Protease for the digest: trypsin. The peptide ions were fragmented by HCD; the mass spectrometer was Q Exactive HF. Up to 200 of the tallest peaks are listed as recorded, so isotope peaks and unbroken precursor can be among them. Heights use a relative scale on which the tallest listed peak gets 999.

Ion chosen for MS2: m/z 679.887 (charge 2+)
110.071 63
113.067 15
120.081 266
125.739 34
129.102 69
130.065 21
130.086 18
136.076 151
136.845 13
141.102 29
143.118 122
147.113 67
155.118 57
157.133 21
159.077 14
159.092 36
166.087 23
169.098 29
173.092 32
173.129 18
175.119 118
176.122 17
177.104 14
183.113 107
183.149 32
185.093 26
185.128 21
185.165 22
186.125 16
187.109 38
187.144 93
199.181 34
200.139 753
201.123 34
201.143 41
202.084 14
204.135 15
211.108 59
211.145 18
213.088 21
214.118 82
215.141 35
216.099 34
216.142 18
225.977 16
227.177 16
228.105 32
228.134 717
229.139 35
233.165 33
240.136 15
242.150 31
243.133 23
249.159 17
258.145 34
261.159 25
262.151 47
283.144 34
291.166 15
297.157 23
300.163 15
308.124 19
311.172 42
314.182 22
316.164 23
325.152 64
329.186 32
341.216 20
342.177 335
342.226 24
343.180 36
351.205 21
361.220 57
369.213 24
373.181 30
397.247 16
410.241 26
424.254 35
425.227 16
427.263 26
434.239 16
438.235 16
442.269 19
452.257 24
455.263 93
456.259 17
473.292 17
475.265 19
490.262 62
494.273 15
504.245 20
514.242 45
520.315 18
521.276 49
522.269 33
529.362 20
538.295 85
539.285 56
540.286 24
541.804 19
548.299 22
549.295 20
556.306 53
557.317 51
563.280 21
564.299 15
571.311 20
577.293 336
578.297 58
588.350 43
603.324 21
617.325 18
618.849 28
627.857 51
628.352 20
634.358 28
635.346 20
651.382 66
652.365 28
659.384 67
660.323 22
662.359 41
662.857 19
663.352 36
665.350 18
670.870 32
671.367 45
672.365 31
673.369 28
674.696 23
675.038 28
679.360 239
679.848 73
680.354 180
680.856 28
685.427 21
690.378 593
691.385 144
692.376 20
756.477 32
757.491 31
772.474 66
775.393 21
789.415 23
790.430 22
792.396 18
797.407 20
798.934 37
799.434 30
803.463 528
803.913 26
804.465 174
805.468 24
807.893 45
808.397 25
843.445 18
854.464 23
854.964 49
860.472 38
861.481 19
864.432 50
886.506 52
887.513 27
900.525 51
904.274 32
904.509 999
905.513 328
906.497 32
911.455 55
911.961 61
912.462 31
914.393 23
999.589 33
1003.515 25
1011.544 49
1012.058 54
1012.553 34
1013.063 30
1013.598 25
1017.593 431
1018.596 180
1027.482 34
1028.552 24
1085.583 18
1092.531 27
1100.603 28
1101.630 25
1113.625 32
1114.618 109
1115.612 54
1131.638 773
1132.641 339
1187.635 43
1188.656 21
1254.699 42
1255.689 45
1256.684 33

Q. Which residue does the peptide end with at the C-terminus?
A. Arginine, R.

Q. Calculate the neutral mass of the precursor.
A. 1357.759 Da = 2 × (m/z − 1.00728).

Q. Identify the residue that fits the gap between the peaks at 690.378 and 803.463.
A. Here the gap is 113.085, a match for leucine or isoleucine (L/I) with its residue mass of 113.084.

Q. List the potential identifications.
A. NLNLTILSEVSR - secure

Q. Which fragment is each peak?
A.
  169.098 internal VS-H2O
  173.129 internal LS-CO
  175.119 y1
  176.122 y1 13C
  183.113 internal LS-H2O
  187.109 internal VS
  187.144 internal LT-CO
  199.181 internal IL-CO
  200.139 a2
  201.123 internal LS
  201.143 a2 13C
  211.108 b2-NH3
  215.141 internal LT
  227.177 internal IL
  228.134 b2
  229.139 b2 13C
  262.151 y2
  314.182 a3
  325.152 b3-NH3
  341.216 internal LNL
  342.177 b3
  343.180 b3 13C
  361.220 y3
  427.263 a4
  438.235 b4-NH3
  442.269 internal LNLT
  455.263 b4
  490.262 y4
  538.295 b5-H2O
  539.285 b5-NH3
  540.286 b5-NH3 13C
  556.306 b5
  557.317 y10-H2O++
  577.293 y5
  578.297 y5 13C
  651.382 b6-H2O
  652.365 b6-NH3
  671.367 parent-NH3++
  690.378 y6
  691.385 y6 13C
  803.463 y7
  804.465 y7 13C
  805.468 y7 13C2
  886.506 y8-H2O
  887.513 y8-H2O 13C
  904.509 y8
  905.513 y8 13C
  999.589 y9-H2O
  1017.593 y9
  1018.596 y9 13C
  1113.625 y10-H2O
  1114.618 y10-NH3
  1131.638 y10
  1132.641 y10 13C
Likely also present: DPSNKDEQLIQLAISNVR (3+), giving b2 213.088, y4 475.265, y5 588.350, y6 659.384, y8 900.525